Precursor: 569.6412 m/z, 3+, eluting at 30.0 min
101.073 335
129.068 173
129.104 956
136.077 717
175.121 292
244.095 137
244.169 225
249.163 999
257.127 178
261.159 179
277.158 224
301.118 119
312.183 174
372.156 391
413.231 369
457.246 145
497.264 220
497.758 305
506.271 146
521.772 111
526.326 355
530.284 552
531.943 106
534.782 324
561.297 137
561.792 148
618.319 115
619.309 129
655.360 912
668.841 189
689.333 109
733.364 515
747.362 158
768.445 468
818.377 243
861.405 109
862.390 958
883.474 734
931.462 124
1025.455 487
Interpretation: LKEVSEQNGYIDRR - fairly confident, 90%
Mods: none
Calculated monoisotopic mass: 1705.8747 Da
Precursor mass error: +15.8 ppm
Intensity explained: 14%
Measured neutral mass: 1705.902 Da
Order not shown by the fragments: L1-K2, S5-R13
Peak assignments: 136.077 -> Y immonium | 175.121 -> y1 | 619.309 -> y10++ | 668.841 -> y11++ | 733.364 -> y12++

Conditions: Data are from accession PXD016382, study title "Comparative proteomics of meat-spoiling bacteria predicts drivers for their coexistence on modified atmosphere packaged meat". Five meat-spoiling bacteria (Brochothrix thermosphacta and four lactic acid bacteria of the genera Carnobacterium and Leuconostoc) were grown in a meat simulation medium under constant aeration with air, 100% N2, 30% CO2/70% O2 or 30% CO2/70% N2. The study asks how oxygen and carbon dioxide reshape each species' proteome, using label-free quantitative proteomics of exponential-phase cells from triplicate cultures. Conditions of this sample: material: bacterial cells; medium: meat simulation medium; time: exponential growth phase. Protein cleavage by trypsin. Fragmentation was carried out by HCD, with Q Exactive HF-X as the instrument.